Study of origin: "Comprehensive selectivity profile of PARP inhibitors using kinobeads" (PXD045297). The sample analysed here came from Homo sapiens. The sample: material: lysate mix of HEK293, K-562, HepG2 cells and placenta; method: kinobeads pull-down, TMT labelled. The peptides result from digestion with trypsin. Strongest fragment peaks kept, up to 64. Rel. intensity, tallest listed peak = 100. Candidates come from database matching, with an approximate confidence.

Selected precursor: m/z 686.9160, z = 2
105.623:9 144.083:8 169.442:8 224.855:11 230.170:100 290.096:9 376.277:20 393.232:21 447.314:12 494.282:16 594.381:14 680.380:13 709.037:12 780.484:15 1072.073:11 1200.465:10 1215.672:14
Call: [+229.1629]-YTVSVFAK[+229.1629]
Estimated confidence: confident
Modifications: a TMT 6/10/11-plex tag on the N-terminus and a TMT 6/10/11-plex tag on K8; Precursor mass error: +0.5 ppm; Matched intensity: 70%; Bond coverage: 7 of 7; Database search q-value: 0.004; Measured neutral mass: 1371.817 Da; Residues whose order the peaks leave open: none
Peaks accounted for: {"230.170": "intact tag", "393.232": "b1+", "376.277": "y1+", "494.282": "b2+", "780.484": "y5+", "594.381": "y3+", "680.380": "b4+", "447.314": "y2+"}